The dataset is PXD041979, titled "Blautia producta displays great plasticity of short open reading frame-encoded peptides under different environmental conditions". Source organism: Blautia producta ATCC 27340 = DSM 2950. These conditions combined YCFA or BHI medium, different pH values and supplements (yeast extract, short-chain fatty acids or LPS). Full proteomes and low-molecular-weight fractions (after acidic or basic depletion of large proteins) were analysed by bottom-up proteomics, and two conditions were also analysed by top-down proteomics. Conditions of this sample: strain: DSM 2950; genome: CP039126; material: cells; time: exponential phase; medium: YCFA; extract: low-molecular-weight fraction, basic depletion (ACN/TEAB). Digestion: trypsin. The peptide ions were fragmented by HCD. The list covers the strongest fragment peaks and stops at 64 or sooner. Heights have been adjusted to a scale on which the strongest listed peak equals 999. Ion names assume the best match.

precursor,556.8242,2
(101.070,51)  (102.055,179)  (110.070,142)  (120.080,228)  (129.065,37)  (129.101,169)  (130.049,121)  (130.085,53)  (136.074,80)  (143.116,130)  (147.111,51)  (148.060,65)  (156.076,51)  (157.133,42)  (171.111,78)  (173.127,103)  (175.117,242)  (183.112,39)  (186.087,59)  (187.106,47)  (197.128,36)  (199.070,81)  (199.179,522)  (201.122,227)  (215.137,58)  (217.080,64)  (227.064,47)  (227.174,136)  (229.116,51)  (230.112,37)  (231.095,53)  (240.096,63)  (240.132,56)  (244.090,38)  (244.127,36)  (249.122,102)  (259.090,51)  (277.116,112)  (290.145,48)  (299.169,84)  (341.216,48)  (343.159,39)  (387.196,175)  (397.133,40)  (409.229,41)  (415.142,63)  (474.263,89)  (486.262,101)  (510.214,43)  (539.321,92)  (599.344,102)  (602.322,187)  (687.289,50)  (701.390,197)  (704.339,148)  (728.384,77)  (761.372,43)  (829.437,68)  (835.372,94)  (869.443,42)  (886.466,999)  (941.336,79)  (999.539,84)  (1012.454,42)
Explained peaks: 101.070 is immonium Q, 175.117 is y1+, 199.179 is a2+, 227.174 is b2+, 290.145 is y2+, 299.169 is internal IGQ, 474.263 is y4+, 602.322 is y5+, 701.390 is y6+, 829.437 is y7+, 869.443 is y8-NH3+, 886.466 is y8+, 999.539 is y9+
Peptide: IIGQVQAIDR [99%]
Formula: C48H85N15O15
Calculated monoisotopic mass: 1111.6350 Da
Precursor error: -1.0 ppm
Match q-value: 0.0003
Source protein: Metal-sensing transcriptional repressor (GXM18_25435, A0ABX6JEK8)